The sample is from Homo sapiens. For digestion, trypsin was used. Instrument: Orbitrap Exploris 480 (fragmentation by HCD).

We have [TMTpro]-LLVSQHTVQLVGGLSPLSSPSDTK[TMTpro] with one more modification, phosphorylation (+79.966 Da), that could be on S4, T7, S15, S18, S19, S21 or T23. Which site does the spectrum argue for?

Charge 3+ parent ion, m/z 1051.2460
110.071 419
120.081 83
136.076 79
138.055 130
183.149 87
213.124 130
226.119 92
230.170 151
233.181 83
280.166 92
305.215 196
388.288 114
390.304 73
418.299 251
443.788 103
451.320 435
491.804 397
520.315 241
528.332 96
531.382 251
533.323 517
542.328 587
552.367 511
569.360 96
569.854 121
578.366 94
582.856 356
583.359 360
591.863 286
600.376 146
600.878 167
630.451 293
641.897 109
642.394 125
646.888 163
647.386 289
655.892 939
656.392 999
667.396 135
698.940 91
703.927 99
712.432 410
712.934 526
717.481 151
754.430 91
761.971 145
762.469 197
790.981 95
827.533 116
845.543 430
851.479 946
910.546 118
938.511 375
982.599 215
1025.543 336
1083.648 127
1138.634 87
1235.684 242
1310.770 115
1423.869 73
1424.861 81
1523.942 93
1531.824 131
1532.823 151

With the modification on S15 there is a fit to y7 at 1025.543, y8 at 1138.634 and y9 at 1235.684; with it on S18 there is not. The assignment to S15 agrees with y6 at 938.511, y7 at 1025.543 and y9 at 1235.684, while the assignment to S19 does not. The ion evidence from y5 at 851.479, y6 at 938.511 and y7 at 1025.543 matches a modified S15 and not a modification on S21. [TMTpro]-LLVSQHTVQLVGGLS[Phospho]PLSSPSDTK[TMTpro], with S15 as the site.

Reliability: 99%
Annotated peaks: 110.071: H immonium | 305.215: intact tag | 390.304: a1 | 418.299: b1 | 451.320: y1 | 491.804: b6++ | 531.382: b2 | 533.323: b7-H2O++ | 542.328: b7++ | 552.367: y2 | 582.856: b8-H2O++ | 583.359: b8-H2O++ isotope | 591.863: b8++ | 630.451: b3 | 646.888: b9-H2O++ | 655.892: b9++ | 656.392: b9++ isotope | 667.396: y3 | 703.927: b10-NH3++ | 712.432: b10++ | 712.934: b10++ isotope | 717.481: b4 | 754.430: y4 | 761.971: b11++ | 762.469: b11++ isotope | 827.533: b5-H2O | 845.543: b5 | 851.479: y5 | 938.511: y6 | 982.599: b6 | 1025.543: y7 | 1083.648: b7 | 1138.634: y8 | 1235.684: y9 | 1310.770: b9 | 1423.869: b10 | 1424.861: b10 isotope | 1531.824: y13-H3PO4 | 1532.823: y13-H3PO4 isotope